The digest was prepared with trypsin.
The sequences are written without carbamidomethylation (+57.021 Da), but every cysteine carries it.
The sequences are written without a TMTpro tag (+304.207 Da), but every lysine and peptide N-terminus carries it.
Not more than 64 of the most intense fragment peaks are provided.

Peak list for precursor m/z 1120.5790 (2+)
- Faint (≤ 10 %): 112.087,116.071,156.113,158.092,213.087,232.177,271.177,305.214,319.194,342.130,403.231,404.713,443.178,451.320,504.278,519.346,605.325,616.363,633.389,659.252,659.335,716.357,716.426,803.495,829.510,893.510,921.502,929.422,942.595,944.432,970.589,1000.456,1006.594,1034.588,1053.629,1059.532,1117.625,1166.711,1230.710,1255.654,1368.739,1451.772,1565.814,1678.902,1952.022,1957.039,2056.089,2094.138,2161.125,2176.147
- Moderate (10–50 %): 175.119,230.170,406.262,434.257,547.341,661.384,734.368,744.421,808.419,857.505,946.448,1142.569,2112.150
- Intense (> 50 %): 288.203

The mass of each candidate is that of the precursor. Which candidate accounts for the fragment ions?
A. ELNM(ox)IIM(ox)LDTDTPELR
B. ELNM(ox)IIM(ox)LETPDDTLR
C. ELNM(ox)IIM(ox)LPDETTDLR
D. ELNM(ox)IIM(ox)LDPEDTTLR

The peptide is ELNM(ox)IIM(ox)LPDETTDLR (C). How many b and y ions does each candidate match? 10 for A, 12 for B, 14 for C and 12 for D.

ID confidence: confident, 99%
Ion assignments: y1 175.119; y2 288.203; y3 403.231; y4 504.278; y5 605.325; y6 734.368; y8 946.448; y9 1059.532; b1 434.257; b2 547.341; b3 661.384; b4 808.419; b5 921.502; b6 1034.588; y1-NH3 158.092; y2-NH3 271.177; y6-H2O 716.357; y8-NH3 929.422; y10-CH4SO 1142.569; y11-CH4SO 1255.654; y12-CH4SO 1368.739; b4-CH4SO 744.421; b5-CH4SO 857.505; b6-CH4SO 970.589; b7-CH4SO 1117.625; b8-CH4SO 1230.710; a1 406.262; a2 519.346; a3 633.389; a5 893.510; a6 1006.594; int. PD 213.087; int. PDE 342.130; int. PDET 443.178; int. PDETTD 659.252; Imm-R-NH3 112.087; whole tag 305.214